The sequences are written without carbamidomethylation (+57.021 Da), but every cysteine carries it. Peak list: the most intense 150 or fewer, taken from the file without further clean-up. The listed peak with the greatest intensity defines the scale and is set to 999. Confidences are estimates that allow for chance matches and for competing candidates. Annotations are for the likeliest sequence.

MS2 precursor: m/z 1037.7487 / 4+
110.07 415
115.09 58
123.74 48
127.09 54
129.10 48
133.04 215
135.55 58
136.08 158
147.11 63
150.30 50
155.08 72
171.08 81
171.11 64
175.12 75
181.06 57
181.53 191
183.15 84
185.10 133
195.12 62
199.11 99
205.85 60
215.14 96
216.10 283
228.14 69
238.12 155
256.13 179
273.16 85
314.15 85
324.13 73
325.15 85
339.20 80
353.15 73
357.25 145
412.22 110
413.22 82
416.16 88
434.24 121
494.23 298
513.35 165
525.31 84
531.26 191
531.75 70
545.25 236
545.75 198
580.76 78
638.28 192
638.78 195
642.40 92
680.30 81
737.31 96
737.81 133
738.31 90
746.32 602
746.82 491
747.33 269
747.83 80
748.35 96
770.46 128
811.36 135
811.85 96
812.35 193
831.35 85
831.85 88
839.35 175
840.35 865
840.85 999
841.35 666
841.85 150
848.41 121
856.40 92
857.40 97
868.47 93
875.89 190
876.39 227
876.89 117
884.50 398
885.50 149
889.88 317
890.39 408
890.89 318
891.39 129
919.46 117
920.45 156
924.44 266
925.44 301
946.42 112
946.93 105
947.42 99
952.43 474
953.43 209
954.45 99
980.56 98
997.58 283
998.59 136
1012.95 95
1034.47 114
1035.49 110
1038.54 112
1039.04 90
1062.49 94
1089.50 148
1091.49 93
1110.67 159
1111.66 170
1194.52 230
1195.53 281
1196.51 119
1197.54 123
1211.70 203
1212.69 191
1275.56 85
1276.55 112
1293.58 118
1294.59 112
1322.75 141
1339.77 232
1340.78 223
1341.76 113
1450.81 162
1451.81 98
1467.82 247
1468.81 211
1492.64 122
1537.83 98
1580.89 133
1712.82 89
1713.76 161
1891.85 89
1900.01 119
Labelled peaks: 147.11 y(1) | 357.25 y(3) | 513.35 y(4) | 642.40 y(5) | 770.46 y(6) | 884.50 y(7) | 997.58 y(8) | 1110.67 y(9) | 1211.70 y(10) | 1339.77 y(11) | 1467.82 y(12) | 1580.89 y(13) | 185.10 b(1) | 494.23 b(4) | 839.35 b(8) | 952.43 b(9) | 1089.50 b(10) | 545.25 b(10)^2 | 580.76 b(11)^2 | 1275.56 b(12) | 638.28 b(12)^2 | 746.32 b(14)^2 | 811.85 b(15)^2 | 840.35 b(16)^2 | 889.88 b(17)^2 | 1891.85 b(18) | 946.42 b(18)^2 | 129.10 y(1)-H2O | 434.24 y(7)-NH3^2 | 980.56 y(8)-NH3 | 1322.75 y(11)-NH3 | 1450.81 y(12)-NH3 | 680.30 b(13)-NH3^2 | 737.31 b(14)-H2O^2 | 737.81 b(14)-NH3^2 | 831.35 b(16)-H2O^2 | 811.36 a(8) | 924.44 a(9) | 171.11 PT-CO internal | 195.12 PP internal | 199.11 PT internal | 215.14 TL internal | 228.14 LN internal | 238.12 PTG-H2O internal | 256.13 PTG internal | 324.13 HAD internal | 416.16 CPTG internal | 110.07 imm H | 133.04 imm C(cam) | 545.75 b(10)^2 13C | 638.78 b(12)^2 13C | 738.31 b(14)-NH3^2 13C | 746.82 b(14)^2 13C | 831.85 b(16)-H2O^2 13C | 840.85 b(16)^2 13C | 841.35 b(16)^2 13C2 | 841.85 b(16)^2 13C3 | 885.50 y(7) 13C | 890.39 b(17)^2 13C | 890.89 b(17)^2 13C2 | 891.39 b(17)^2 13C3 | 925.44 a(9) 13C | 998.59 y(8) 13C | 1340.78 y(11) 13C | 1451.81 y(12)-NH3 13C
Best candidate: (+27.99)-RPPDAGGCLHADTDMGVLCPTGCTLQQTLLNQERPIK (0.80)
Measured neutral mass: 4146.966 Da

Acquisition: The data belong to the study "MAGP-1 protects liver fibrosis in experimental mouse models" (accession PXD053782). The sample under study is from Mus musculus. Proteins were digested with trypsin. The instrument in this experiment was LTQ Orbitrap Elite; ions were fragmented by HCD.